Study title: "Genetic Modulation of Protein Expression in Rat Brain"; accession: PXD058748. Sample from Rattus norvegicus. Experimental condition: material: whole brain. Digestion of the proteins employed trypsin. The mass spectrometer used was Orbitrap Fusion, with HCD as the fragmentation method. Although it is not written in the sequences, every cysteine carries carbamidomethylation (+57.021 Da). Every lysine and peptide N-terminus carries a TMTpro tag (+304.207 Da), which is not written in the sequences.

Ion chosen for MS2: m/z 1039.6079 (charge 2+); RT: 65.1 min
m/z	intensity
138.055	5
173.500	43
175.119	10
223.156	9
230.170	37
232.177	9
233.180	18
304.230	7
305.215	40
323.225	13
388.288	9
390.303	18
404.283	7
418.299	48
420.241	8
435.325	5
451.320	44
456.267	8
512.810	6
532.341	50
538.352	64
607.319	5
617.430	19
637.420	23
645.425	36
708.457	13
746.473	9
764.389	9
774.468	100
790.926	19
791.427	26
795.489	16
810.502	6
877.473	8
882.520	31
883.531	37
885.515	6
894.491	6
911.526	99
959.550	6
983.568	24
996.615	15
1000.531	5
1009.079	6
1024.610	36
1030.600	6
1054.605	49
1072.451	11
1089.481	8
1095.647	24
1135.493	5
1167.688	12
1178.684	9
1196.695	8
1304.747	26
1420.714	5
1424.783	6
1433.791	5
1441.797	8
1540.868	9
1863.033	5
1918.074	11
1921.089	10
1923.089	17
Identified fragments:
  305.22 whole tag
  390.30 a1
  418.30 b1
  451.32 y1
  532.34 b2
  538.35 y2
  617.43 a3
  637.42 y3
  645.43 b3
  708.46 y4
  746.47 a4
  774.47 b4
  795.49 y5
  882.52 y6
  883.53 a5
  911.53 b5
  983.57 y7
  996.62 a6
  1024.61 b6
  1030.60 parent-H2O++
  1054.61 y8
  1095.65 b7
  1167.69 y9
  1178.68 b8-H2O
  1196.70 b8
  1304.75 y10
  1433.79 y11
  1441.80 b11
  1540.87 b12
First choice: LNLEHIATSSAVSK
Estimated probability: 0.99
PTMs: only the fixed ones
Formula: C79[13C]14H158N20[15N]4O28
Monoisotopic mass: 2077.2028 Da
Precursor mass error: -0.8 ppm
Explained intensity: 70%
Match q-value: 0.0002
Taxon: Rattus norvegicus
Order not shown by the fragments: none